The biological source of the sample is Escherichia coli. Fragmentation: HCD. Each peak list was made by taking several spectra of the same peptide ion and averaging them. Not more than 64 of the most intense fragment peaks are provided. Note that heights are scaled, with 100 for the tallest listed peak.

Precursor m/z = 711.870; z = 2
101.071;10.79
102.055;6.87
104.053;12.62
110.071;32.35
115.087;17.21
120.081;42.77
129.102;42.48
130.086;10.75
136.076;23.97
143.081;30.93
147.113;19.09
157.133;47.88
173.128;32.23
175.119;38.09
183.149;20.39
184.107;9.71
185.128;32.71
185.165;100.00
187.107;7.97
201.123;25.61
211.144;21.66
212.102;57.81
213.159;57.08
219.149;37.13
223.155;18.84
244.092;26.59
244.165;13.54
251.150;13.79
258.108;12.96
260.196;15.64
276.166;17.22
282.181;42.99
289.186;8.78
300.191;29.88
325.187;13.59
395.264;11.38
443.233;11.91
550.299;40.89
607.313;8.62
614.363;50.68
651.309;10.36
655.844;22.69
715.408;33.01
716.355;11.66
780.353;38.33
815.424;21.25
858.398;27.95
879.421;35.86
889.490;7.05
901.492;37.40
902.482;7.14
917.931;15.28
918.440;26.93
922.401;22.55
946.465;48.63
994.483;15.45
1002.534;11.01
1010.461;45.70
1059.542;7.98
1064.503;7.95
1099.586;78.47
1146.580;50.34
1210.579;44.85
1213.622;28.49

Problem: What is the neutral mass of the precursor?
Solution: 1421.725 Da, calculated as (m/z − 1.00728) × 2.

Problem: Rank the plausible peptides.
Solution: IVSIMVEM[Oxidation]VETR
Probability correct: 0.99

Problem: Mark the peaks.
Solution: y1 at 175.119, y2 at 276.166, y5 at 651.309, y6 at 780.353, y7 at 879.421, y8 at 1010.461, y10 at 1210.579, b2 at 213.159, b3 at 300.191, y6-CH4SO at 716.355, y7-CH4SO at 815.424, y8-CH4SO at 946.465, y9-CH4SO at 1059.542, y10-CH4SO at 1146.580, b3-H2O at 282.181, b4-H2O at 395.264, a2 at 185.165, imm(E) at 102.055, imm(M) at 104.053

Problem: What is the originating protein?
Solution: Inner membrane protein YqjE (yqjE, P64585), residues 21 to 32.